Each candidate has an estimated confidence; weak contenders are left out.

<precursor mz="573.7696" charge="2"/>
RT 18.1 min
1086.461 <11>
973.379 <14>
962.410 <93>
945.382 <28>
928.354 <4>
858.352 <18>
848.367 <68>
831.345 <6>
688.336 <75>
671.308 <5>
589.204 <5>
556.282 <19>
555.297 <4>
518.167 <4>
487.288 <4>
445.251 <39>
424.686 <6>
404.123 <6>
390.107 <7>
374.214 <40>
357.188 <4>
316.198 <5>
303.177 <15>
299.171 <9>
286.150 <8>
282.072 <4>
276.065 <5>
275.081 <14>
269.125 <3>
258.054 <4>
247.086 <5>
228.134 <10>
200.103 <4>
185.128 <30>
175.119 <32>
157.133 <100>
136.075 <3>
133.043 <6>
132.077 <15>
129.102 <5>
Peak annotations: 175.119 [y1 +R], 303.177 [y2 +Q], 374.214 [y3 +A], 445.251 [y4 +A], 688.336 [y6 +DQ], 848.367 [y7 +C(cam)], 424.686 [y7 2+], 962.410 [y8 +N], 185.128 [b2 +AL], 299.171 [b3 +N], 286.150 [y2-NH3], 357.188 [y3-NH3], 556.282 [y5-NH3], 671.308 [y6-NH3], 831.345 [y7-NH3], 945.382 [y8-NH3], 157.133 [a2], 200.103 [int QA], 228.134 [int LN], 247.086 [int NC(cam)-CO], 275.081 [int NC(cam)], 276.065 [int C(cam)D], 390.107 [int NC(cam)D], 404.123 [int C(cam)DQ], 518.167 [int NC(cam)DQ], 133.043 [immonium C(cam)]
Call: ALNC(cam)DQAAQR
Match confidence: 0.99
Mods: carbamidomethylation on C4
Precursor error: -0.1 ppm
Share of listed intensity explained: 87%
Cleavages seen: 7 of 9
Observed mass: 1145.525 Da

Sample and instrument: The biological material was derived from Homo sapiens. Recorded for this sample: clinical group: histologically normal; time: adult; material: B cells; extract: basic reversed-phase peptide fractionation; method: basic reversed-phase fractionation, LTQ Orbitrap Elite; fraction: 14. The technique used to fragment the peptides was HCD.